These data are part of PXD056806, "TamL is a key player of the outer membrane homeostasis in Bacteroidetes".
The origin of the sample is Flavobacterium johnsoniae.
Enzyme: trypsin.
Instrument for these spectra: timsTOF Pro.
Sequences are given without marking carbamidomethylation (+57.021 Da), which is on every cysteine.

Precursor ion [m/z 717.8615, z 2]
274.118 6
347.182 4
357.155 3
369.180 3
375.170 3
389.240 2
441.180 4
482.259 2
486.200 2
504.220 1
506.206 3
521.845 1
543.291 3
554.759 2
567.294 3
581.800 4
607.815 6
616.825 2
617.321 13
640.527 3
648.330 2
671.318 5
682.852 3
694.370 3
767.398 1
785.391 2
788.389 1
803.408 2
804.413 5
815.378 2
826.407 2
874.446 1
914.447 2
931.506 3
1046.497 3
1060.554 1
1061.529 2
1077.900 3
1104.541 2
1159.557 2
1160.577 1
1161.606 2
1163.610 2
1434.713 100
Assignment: AMATEKGVEELEK (confidence 99%)
Chemical formula: C60H103N15O23S; Precursor error: +0.9 ppm; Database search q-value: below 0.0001; From protein: Transcriptional regulator, TetR family (SAMN05444388_101685, A0A1M5H387); Taxon: Flavobacterium johnsoniae; Measured neutral mass: 1433.708 Da; Order not shown by the fragments: A1-M2, G7-V8, E12-K13
Marked peaks:
389.240,y3
803.408,y7
931.506,y8
1060.554,y9
1161.606,y10
616.825,y11^2
274.118,b3
375.170,b4
504.220,b5
788.389,b8
1046.497,b10
1159.557,b11
785.391,y7-H2O
607.815,y11-H2O^2
357.155,b4-H2O
486.200,b5-H2O
671.318,b7-H2O
1434.713,parent